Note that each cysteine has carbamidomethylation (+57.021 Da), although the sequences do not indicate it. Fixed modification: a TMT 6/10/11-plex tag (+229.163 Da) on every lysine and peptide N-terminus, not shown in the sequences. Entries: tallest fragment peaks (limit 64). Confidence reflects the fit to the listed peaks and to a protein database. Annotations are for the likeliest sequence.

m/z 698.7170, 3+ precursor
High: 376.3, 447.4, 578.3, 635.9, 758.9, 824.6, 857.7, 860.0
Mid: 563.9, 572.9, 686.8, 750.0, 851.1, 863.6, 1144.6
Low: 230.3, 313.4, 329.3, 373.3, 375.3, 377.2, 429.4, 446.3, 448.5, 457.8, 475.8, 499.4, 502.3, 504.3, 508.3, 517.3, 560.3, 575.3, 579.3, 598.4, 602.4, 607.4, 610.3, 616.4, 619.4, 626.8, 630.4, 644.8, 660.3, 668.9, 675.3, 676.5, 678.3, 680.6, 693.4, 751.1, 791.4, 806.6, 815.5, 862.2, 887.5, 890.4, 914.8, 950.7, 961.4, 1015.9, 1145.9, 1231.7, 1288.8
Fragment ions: 376.3 -> y1 +K; 447.4 -> y2 +A; 578.3 -> y3 +M; 693.4 -> y4 +D; 806.6 -> y5 +L; 863.6 -> y6 +G; 950.7 -> y7 +S; 475.8 -> y7++; 668.9 -> y11++; 329.3 -> b1 +V; 517.3 -> b3 +GM; 630.4 -> b4 +L; 857.7 -> b6 +QV; 914.8 -> b7 +G; 1015.9 -> b8 +T; 508.3 -> b8++; 1144.6 -> b9 +E; 572.9 -> b9++; 1231.7 -> b10 +S; 616.4 -> b10++; 1288.8 -> b11 +G; 758.9 -> b13++ +LD; 824.6 -> b14++ +M; 860.0 -> b15++ +A; 563.9 -> b9-H2O++; 607.4 -> b10-H2O++; 635.9 -> b11-H2O++; 750.0 -> b13-H2O++; 815.5 -> b14-H2O++; 851.1 -> b15-H2O++; 660.3 -> y11-H2O++ or y11-NH3++; 377.2 -> y1 isotope; 448.5 -> y2 isotope; 579.3 -> y3 isotope
Putative peptide: VGMLQVGTESGLDMAK (confidence 99%)
Molecular formula: C84[13C]8H158N20[15N]2O28S2
Calculated monoisotopic mass: 2093.1266 Da
Matched intensity: 86%
Bonds covered: 14 of 15
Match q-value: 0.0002
Protein: Narbonolide/10-deoxymethynolide synthase PikA1 (PAPYR_8948, A0ABQ8U9J5)
Protein positions: 6773-6788
Organism: Paratrimastix pyriformis
Neutral mass: 2093.129 Da

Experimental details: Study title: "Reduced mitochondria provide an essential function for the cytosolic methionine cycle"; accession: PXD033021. The sample is from Paratrimastix pyriformis. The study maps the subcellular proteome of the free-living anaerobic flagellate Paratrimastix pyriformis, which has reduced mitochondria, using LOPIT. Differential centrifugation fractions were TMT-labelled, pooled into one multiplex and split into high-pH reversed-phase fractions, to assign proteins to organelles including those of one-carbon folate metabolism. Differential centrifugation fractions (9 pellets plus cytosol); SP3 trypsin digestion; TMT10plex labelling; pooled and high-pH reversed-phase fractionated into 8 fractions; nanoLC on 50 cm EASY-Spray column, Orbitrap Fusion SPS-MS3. Experimental condition: material: cells; tmt channels: differential centrifugation subcellular fractions (LOPIT). Cleavage enzyme: trypsin. The instrument was Orbitrap Fusion, and the fragmentation method was CID. The fragment scans are low resolution (about ±0.5 m/z).